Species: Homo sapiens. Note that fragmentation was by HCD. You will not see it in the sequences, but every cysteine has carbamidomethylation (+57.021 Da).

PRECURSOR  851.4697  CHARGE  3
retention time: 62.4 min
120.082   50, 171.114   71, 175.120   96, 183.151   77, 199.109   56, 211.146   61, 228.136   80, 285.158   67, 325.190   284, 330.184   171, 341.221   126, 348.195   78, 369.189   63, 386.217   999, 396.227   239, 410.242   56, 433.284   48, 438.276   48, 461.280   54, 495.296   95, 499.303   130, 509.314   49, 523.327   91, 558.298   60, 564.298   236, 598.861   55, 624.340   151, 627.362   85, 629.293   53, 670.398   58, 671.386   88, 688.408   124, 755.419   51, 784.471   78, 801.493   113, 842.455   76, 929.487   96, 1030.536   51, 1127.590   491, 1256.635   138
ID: FSLINLLPINAVEPTSSQQIPNR at M+1 (confidence 70%); FSLINLLPIN(deam)AVEPTSSQQIPNR (confidence 20%)
Either deamidation, or the instrument picked a heavier isotope.
Protein: Probable methyltransferase-like protein 25 (METTL25, Q8N6Q8)
Location: 312-334
Protein's organism: Homo sapiens
Peak labels, assuming the first: 120.082: immonium F; 171.114: internal AV; 175.120: y1; 183.151: internal LP-CO; 199.109: internal PT; 211.146: internal LP; 228.136: internal IN; 285.158: internal NAV; 325.190: internal PIN; 330.184: b3-H2O; 341.221: internal LIN; 348.195: b3; 369.189: y3-NH3; 386.217: y3; 396.227: internal PINA; 433.284: a4; 438.276: internal NLLP; 461.280: b4; 495.296: internal PINAV; 499.303: y4; 558.298: b5-NH3; 564.298: y10 2+; 624.340: internal PINAVE; 627.362: y5; 629.293: internal PTSSQQ; 670.398: b6-H2O; 671.386: b6-NH3; 688.408: b6; 755.419: y6; 784.471: b7-NH3; 801.493: b7; 842.455: y7; 929.487: y8; 1030.536: y9; 1127.590: y10; 1256.635: y11